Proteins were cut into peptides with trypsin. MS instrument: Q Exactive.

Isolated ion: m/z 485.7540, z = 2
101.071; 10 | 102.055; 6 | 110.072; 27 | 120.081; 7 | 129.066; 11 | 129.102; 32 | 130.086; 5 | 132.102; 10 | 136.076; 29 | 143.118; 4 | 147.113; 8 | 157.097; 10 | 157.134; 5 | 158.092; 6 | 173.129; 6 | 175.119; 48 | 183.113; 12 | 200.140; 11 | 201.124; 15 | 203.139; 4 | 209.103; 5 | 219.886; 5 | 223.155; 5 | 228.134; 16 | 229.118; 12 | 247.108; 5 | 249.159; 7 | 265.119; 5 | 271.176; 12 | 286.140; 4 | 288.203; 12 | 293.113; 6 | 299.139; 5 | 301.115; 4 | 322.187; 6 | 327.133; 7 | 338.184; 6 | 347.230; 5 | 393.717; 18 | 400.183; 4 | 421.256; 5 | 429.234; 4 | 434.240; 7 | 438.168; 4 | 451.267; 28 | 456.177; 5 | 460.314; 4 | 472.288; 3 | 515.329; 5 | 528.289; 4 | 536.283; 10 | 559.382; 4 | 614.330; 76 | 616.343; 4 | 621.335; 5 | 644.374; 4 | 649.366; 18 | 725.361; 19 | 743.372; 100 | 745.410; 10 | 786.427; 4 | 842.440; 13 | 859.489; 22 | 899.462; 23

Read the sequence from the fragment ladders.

From precursor m/z 485.7540 and charge 2+, the neutral mass comes to 969.493 Da.

From the C-terminus, the y series, with water plus one proton (19.018) as its origin:
y1 175.119: +156.101 = R
y2 288.203: +113.084 = L/I
y3 451.267: +163.064 = Y
y4 614.330: +163.063 = Y
y5 743.372: +129.042 = E
y6 842.440: +99.068 = V
y7 899.462: +57.022 = G
Step from the final y ion to the whole peptide (MH+): 71.04 = A

b series read N-terminus first; origin at a proton (1.007):
b 129.066: +128.059 = tentatively Q, or A + G, order unknown
b 228.134: +99.068 = V

The matched peptide reads AGVEYYIR and has a calculated mass of 969.492 Da. Note that the steps do not separate L from I.

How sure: near certain, 99%
Peaks accounted for:
- 101.071: a(2)
- 102.055: Imm-E
- 129.066: b(2)
- 129.102: int. GV-CO
- 136.076: Imm-Y
- 157.097: int. GV
- 158.092: y(1)-NH3
- 175.119: y(1)
- 200.140: a(3)
- 201.124: int. VE-CO
- 228.134: b(3)
- 229.118: int. VE
- 265.119: int. EY-CO
- 271.176: y(2)-NH3
- 286.140: int. GVE
- 288.203: y(2)
- 293.113: int. EY
- 299.139: int. YY-CO
- 327.133: int. YY
- 434.240: y(3)-NH3
- 438.168: int. EYY-H2O
- 451.267: y(3)
- 456.177: int. EYY
- 614.330: y(4)
- 725.361: y(5)-H2O
- 743.372: y(5)
- 842.440: y(6)
- 899.462: y(7)